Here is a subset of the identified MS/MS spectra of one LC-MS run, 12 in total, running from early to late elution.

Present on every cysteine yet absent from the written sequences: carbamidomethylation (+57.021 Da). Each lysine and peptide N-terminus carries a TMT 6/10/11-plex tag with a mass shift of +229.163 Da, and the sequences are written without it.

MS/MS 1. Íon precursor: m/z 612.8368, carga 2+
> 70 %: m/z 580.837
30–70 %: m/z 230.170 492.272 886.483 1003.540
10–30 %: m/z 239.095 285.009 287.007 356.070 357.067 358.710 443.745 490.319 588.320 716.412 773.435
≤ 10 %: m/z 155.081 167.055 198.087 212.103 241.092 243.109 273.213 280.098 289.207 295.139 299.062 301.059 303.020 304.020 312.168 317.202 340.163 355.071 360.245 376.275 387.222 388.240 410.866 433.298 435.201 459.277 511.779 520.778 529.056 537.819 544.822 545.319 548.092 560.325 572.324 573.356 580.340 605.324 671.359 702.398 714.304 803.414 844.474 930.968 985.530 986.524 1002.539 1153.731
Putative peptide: SAAEM(+15.99)NK
ID confidence: high, 90%
Next best: n/a
Order not shown by the fragments: none
Peaks accounted for: intact tag (230.170); a1 (289.207); b1 (317.202); a2 (360.245); y1 (376.275); b2 (388.240); b3 (459.277); y2 (490.319); a4 (560.325); y3-CH4SO (573.356); prec-CH4SO++ (580.837); b4 (588.320); b5-CH4SO (671.359); y4-CH4SO (702.398); y5-CH4SO (773.435); y6-CH4SO (844.474)

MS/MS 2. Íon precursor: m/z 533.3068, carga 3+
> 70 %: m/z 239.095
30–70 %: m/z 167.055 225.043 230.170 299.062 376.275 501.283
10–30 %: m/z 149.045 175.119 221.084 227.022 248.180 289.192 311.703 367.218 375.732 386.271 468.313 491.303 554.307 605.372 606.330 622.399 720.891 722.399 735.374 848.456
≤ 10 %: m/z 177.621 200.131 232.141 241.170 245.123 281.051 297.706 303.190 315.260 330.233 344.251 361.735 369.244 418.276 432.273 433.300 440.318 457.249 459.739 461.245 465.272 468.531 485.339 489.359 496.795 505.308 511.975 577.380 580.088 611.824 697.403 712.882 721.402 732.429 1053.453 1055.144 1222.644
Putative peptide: RVHQLEDDK
ID confidence: very high, 99%
Next best: n/a
Order not shown by the fragments: none
Peaks accounted for: intact tag (230.170); b3-NH3++ (303.190); b3++ (311.703); b4-NH3++ (367.218); b4++ (375.732); y1 (376.275); b1 (386.271); b5++ (432.273); b2-NH3 (468.313); b2 (485.339); y2 (491.303); b6++ (496.795); b7++ (554.307); b3-NH3 (605.372); y3 (606.330); b8++ (611.824); b3 (622.399); y4 (735.374); y5 (848.456); b8 (1222.644)

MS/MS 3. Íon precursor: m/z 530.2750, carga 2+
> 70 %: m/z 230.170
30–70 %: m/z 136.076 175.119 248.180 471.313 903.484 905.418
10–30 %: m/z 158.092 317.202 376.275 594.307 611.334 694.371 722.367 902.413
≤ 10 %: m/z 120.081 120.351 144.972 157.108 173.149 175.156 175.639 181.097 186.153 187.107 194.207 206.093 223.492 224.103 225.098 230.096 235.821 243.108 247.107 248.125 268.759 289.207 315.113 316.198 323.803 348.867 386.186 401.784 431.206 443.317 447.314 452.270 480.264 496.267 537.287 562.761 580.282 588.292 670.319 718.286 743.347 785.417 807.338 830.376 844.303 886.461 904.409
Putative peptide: SYGGQYR
ID confidence: very high, 99%
Next best: n/a
Order not shown by the fragments: none
Peaks accounted for: imm Y (136.076); y1-H2O (157.108); y1-NH3 (158.092); y1 (175.119); intact tag (230.170); internal GGQ (243.108); a1 (289.207); b1 (317.202); a2 (452.270); b2 (480.264); b3 (537.287); y5 (580.282); b4 (594.307); a5 (694.371); b5 (722.367); y6 (743.347)

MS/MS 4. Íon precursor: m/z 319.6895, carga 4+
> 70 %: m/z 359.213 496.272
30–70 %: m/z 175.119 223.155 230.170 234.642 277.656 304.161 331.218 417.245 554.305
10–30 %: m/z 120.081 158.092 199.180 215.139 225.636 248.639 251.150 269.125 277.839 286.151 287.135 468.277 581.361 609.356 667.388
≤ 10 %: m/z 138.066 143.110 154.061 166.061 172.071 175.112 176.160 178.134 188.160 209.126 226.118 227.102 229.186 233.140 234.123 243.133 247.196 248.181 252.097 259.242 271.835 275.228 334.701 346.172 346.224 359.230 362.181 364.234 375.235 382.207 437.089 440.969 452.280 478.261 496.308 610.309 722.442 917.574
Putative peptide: EHIIHLER
ID confidence: very high, 99%
Next best: n/a
Order not shown by the fragments: none
Peaks accounted for: y1-NH3 (158.092); y1 (175.119); y3++ (209.126); internal LE-CO (215.139); internal HI-CO (223.155); intact tag (230.170); internal LE (243.133); b2++ (248.639); internal HI (251.150); y4++ (277.656); y2-H2O (286.151); y2-NH3 (287.135); y2 (304.161); a1 (331.218); b1 (359.213); internal HII (364.234); y3 (417.245); a2 (468.277); b2-H2O (478.261); b2 (496.272); y4 (554.305); a3 (581.361); b3 (609.356); y5 (667.388); b4 (722.442)

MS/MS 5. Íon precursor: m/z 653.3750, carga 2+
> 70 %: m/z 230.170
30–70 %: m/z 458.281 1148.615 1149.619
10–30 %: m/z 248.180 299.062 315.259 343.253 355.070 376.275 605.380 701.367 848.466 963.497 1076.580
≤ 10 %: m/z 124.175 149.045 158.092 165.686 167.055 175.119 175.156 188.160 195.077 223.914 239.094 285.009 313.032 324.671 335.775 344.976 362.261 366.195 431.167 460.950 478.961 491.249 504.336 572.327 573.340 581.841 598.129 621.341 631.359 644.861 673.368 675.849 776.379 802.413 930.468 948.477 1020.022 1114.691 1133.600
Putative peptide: IDNETQK
ID confidence: very high, 99%
Next best: n/a
Order not shown by the fragments: none
Peaks accounted for: intact tag (230.170); a1 (315.259); b1 (343.253); y1 (376.275); b2 (458.281); y2 (504.336); b3 (572.327); y3 (605.380); prec-NH3++ (644.861); a4 (673.368); b4 (701.367); b5 (802.413); y5 (848.466); b6 (930.468); y6 (963.497)

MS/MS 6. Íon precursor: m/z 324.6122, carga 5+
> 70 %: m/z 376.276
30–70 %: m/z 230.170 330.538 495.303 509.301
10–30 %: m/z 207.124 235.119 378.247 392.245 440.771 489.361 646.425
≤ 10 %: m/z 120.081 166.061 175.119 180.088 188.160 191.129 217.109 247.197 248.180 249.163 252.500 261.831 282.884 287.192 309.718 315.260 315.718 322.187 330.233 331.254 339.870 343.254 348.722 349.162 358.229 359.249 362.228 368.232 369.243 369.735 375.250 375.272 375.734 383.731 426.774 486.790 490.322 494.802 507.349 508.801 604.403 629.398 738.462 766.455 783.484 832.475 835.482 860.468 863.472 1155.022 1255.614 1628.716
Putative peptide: LFRHPHIIK
ID confidence: very high, 99%
Next best: n/a
Order not shown by the fragments: none
Peaks accounted for: imm F (120.081); internal HP-CO (207.124); intact tag (230.170); internal HP (235.119); b4+++ (261.831); a1 (315.260); b6+++ (339.870); b1 (343.254); y1-NH3 (359.249); y1 (376.276); b4-NH3++ (383.731); b4++ (392.245); b5++ (440.771); y2 (489.361); b2 (490.322); b6++ (509.301); b3-NH3 (629.398); b3 (646.425); b4-NH3 (766.455); b4 (783.484)

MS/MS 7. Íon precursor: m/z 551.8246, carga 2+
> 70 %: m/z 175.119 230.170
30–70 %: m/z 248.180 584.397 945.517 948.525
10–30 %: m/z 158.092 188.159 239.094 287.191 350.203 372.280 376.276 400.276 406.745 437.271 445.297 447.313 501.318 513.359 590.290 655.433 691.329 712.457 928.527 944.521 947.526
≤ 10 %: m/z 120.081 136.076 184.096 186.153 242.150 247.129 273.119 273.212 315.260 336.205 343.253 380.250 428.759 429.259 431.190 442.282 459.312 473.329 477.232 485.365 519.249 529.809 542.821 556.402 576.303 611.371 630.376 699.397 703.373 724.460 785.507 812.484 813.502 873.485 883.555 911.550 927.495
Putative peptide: GLLAAGTDR
ID confidence: very high, 99%
Next best: n/a
Order not shown by the fragments: none
Peaks accounted for: y1-NH3 (158.092); y1 (175.119); intact tag (230.170); y2-NH3 (273.119); b1 (287.191); a2 (372.280); b2 (400.276); y4-NH3 (431.190); a3 (485.365); b3 (513.359); y5 (519.249); prec-H2O++ (542.821); a4 (556.402); b4 (584.397); y6 (590.290); b5 (655.433); y7 (703.373); b6 (712.457); a7 (785.507); b7 (813.502); b8 (928.527)

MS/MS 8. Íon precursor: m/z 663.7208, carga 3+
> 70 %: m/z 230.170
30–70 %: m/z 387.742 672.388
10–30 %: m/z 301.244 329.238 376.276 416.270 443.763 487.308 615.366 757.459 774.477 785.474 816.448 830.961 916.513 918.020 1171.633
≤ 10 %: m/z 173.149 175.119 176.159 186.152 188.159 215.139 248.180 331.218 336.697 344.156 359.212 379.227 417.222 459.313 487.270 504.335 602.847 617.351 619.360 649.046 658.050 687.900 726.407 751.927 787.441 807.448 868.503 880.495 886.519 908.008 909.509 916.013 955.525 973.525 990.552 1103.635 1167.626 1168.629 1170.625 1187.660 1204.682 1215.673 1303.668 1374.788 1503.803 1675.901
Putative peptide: VSAQGITLTDNQRK
ID confidence: very high, 99%
Next best: n/a
Order not shown by the fragments: T9-D10, N11-R13
Peaks accounted for: internal IT (215.139); intact tag (230.170); a1 (301.244); b1 (329.238); internal SAQG (344.156); y1 (376.276); y4-NH3++ (379.227); y4++ (387.742); b2 (416.270); a3 (459.313); y6-NH3++ (487.270); b3 (487.308); y8++ (602.847); b4 (615.366); prec-NH3+++ (658.050); b5 (672.388); y10++ (687.900); y11++ (751.927); y4 (774.477); b6 (785.474); y12++ (787.441); b13++ (807.448); y13++ (830.961); b7-H2O (868.503); b7 (886.519); y6-NH3 (973.525); y6 (990.552); y7 (1103.635); y8-NH3 (1187.660); y8 (1204.682); b10 (1215.673); y10 (1374.788)

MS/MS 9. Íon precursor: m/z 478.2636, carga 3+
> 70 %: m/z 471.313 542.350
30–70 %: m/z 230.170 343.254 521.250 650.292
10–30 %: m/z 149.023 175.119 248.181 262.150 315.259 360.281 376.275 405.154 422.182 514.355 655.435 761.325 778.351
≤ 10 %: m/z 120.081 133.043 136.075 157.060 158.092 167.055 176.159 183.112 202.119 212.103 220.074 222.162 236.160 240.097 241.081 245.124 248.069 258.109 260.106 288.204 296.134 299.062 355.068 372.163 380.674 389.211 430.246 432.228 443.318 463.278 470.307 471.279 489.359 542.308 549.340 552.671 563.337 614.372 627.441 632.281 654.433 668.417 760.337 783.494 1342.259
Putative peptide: LQALQEVCSR
ID confidence: very high, 99%
Next best: n/a
Order not shown by the fragments: none
Peaks accounted for: imm C(cam) (133.043); y1-NH3 (158.092); y1 (175.119); internal CS-CO (220.074); intact tag (230.170); internal QE-H2O (240.097); y2-NH3 (245.124); internal CS (248.069); internal QE (258.109); internal VC (260.106); y2 (262.150); a1 (315.259); b1 (343.254); y6-H2O++ (380.674); y3-NH3 (405.154); y3 (422.182); a2 (443.318); b2 (471.313); a3 (514.355); y4 (521.250); b3 (542.350); a4 (627.441); y5-H2O (632.281); y5 (650.292); b4 (655.435); y6-H2O (760.337); y6-NH3 (761.325); y6 (778.351); b5 (783.494)

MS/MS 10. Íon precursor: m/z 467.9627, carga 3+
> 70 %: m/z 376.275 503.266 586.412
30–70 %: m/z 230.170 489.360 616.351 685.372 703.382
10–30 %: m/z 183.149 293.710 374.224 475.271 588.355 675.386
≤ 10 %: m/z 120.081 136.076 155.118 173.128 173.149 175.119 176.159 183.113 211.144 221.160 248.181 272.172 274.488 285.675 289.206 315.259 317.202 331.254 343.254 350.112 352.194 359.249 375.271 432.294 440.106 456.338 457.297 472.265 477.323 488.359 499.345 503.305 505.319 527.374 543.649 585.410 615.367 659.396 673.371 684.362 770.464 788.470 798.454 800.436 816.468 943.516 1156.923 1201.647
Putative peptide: SGEISLPIK
ID confidence: very high, 99%
Next best: n/a
Order not shown by the fragments: none
Peaks accounted for: internal LP-CO (183.149); internal LP (211.144); intact tag (230.170); a1 (289.206); y3++ (293.710); b1 (317.202); y1-NH3 (359.249); b2 (374.224); y1 (376.275); a3 (475.271); y2 (489.360); b3 (503.266); y3 (586.412); a4 (588.355); b4 (616.351); a5 (675.386); b5-H2O (685.372); b5 (703.382); a6 (788.470); b6-H2O (798.454); b6 (816.468)

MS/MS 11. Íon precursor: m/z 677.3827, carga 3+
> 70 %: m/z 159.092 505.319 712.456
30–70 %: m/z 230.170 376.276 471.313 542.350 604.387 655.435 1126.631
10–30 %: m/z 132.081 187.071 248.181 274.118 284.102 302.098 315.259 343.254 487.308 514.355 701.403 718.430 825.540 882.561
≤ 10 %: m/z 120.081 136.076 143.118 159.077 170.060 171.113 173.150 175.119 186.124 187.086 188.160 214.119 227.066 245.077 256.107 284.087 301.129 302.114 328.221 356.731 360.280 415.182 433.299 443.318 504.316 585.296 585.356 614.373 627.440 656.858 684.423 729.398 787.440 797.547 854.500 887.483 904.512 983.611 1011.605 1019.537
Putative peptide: IQALGLGEDWNVEK
ID confidence: very high, 99%
Next best: n/a
Order not shown by the fragments: none
Peaks accounted for: internal LG-CO (143.118); internal GE-CO (159.077); imm W (159.092); internal LG (171.113); internal NV-CO (186.124); internal GE (187.071); internal NV (214.119); internal ED-H2O (227.066); intact tag (230.170); internal ED (245.077); internal DW-CO (274.118); internal GED-H2O (284.087); internal WN (301.129); internal GED (302.098); internal DW (302.114); a1 (315.259); b1 (343.254); y1 (376.276); internal LGED (415.182); a2 (443.318); b2 (471.313); y2-H2O (487.308); y2 (505.319); a3 (514.355); b3 (542.350); y3 (604.387); a4 (627.440); b4 (655.435); y4-NH3 (701.403); b5 (712.456); y4 (718.430); a6 (797.547); b6 (825.540); b7 (882.561); y5-NH3 (887.483); y5 (904.512); a8 (983.611); b8 (1011.605); y6 (1019.537); b9 (1126.631)

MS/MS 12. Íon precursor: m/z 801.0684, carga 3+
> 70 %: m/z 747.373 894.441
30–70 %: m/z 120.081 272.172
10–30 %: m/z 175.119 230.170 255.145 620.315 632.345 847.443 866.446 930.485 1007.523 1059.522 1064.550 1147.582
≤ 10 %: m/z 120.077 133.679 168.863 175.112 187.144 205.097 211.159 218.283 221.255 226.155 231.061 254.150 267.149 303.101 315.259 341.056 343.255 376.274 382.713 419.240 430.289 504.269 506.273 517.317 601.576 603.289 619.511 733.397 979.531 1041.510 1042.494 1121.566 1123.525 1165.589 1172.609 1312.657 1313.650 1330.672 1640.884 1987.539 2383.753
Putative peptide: LSSDDFLGTLEM(+15.99)NLNSFPR
ID confidence: very high, 99%
Next best: n/a
Order not shown by the fragments: E11-M12
Peaks accounted for: imm F (120.081); y1 (175.119); intact tag (230.170); internal DD (231.061); y2-NH3 (255.145); y2 (272.172); a1 (315.259); b1 (343.255); y3 (419.240); b2 (430.289); y4 (506.273); b3 (517.317); y5-NH3 (603.289); y5 (620.315); b4 (632.345); y6 (733.397); b5 (747.373); y7 (847.443); a6 (866.446); b6 (894.441); y8-CH4SO (930.485); a7 (979.531); b7 (1007.523); y9-CH4SO (1059.522); b8 (1064.550); y9 (1123.525); b9-H2O (1147.582); b9 (1165.589); y10-CH4SO (1172.609); y12-CH4SO (1330.672)

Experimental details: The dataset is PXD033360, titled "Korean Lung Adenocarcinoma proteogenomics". Species sampled: Homo sapiens. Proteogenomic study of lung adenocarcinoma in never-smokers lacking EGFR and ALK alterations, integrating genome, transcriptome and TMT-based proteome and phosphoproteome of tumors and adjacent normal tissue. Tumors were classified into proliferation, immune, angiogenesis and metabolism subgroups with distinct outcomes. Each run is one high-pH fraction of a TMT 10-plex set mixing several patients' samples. Cryo-pulverized tissue lysed in 8 M urea, reduced, alkylated, LysC/trypsin digested, TMT 10-plex labelled, high-pH reversed-phase fractionated (24 fractions), nanoLC C18 50 cm, 180 min gradient, Q Exactive DDA HCD. Experimental condition: material: lung tissue; clinical group: never-smoker lung adenocarcinoma without EGFR or ALK alteration; extract: tryptic peptides, high-pH reversed-phase fraction, global proteome; fraction: 6. The protease here was trypsin. Instrument: Q Exactive; fragmentation: HCD.